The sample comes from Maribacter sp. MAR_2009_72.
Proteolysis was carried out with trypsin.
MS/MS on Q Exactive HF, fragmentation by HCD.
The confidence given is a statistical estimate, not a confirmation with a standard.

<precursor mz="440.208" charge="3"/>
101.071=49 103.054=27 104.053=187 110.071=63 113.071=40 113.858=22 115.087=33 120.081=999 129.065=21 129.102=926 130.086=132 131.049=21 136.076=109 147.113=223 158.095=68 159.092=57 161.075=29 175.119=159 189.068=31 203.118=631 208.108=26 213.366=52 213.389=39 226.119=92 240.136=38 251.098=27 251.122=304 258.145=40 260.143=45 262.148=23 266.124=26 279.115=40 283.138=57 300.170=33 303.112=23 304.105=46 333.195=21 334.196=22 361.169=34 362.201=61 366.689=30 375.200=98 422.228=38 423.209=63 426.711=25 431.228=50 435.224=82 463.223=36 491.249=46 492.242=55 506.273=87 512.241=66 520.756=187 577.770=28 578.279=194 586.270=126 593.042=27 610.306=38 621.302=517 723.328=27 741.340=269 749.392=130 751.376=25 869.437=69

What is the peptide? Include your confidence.
FMGNKYSESQK
Confidence: 99%
Also possible: none

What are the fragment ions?
- 147.113: y_1
- 362.201: y_3
- 491.249: y_4
- 869.437: y_7
- 435.224: y_7 2+
- 492.242: y_8 2+
- 520.756: y_9 2+
- 586.270: y_10 2+
- 279.115: b_2
- 578.279: b_5
- 741.340: b_6
- 129.102: y_1-H2O
- 130.086: y_1-NH3
- 258.145: y_2-NH3
- 426.711: y_7-NH3 2+
- 512.241: y_9-NH3 2+
- 577.770: y_10-NH3 2+
- 723.328: b_6-H2O
- 251.122: a_2
- 161.075: int(MG-CO)
- 189.068: int(MG)
- 300.170: int(GNK)
- 303.112: int(MGN)
- 101.071: Q immonium
- 104.053: M immonium
- 120.081: F immonium
- 136.076: Y immonium

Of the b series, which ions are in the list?
b2, b5 and b6.